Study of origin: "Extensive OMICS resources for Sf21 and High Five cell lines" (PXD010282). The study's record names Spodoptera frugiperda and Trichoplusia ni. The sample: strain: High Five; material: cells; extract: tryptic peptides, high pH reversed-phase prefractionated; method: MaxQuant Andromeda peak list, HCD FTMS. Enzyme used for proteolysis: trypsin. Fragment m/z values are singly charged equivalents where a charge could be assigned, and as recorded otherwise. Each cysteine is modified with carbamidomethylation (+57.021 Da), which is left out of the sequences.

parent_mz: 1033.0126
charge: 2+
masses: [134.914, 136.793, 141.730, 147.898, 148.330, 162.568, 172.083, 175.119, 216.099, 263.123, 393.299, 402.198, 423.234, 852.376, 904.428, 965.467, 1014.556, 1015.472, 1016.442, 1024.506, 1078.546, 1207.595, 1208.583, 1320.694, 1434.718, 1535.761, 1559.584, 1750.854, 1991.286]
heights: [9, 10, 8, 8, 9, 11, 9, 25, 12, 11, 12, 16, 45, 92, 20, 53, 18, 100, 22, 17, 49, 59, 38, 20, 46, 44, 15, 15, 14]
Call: KGESQTNIEILGEQDFTR, probability 0.99
Formula: C87H141N25O33 | Share of listed intensity explained: 59% | Neutral mass: 2064.011 Da | Order not fixed by the main ion series: K1-E3, N7-I8, G12-D15, F16-T17
Annotation: 852.38 y7; 1207.60 y10; 965.47 y8; 1078.55 y9; 1434.72 y12; 423.23 y3; 1535.76 y13; 175.12 y1; 1024.51 prec-NH3++; 402.20 b4; 1750.85 y15; 216.10 internal-SQ